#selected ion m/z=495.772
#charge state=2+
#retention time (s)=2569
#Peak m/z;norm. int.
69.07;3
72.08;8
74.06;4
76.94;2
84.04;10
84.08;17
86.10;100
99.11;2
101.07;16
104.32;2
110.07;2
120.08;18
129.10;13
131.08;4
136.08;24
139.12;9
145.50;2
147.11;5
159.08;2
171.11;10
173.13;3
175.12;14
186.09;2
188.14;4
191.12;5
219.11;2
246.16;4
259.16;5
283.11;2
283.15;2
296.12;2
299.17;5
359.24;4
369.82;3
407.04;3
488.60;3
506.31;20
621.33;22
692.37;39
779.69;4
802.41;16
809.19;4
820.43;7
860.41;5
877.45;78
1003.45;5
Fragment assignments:
ion	m/z
y1 +R	175.12
y2 +A	246.16
y3 +L	359.24
y4 +F	506.31
y5 +D	621.33
y6 +A	692.37
y7 +Q	820.43
y8 +G	877.45
b2 +IG	171.11
b3 +Q	299.17
y7-H2O	802.41
internal GQ	186.09
imm Q-NH3	84.04
imm L/I	86.10
imm Q	101.07
imm F	120.08
Shortlist:
* IGQADFLAR, 99%
PTMs: none | Chemical formula: C44H71N13O13 | Calculated mass: 989.5294 Da | Explained intensity: 71% | Backbone bonds with an ion: 8 of 8 | Species: Paramecium tetraurelia | Measured neutral mass: 989.529 Da | Order taken from the database: none

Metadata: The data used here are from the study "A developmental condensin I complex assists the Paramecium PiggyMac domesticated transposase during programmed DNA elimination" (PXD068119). The sample was taken from Paramecium tetraurelia. Protein cleavage by trypsin. MS used: timsTOF Pro 2.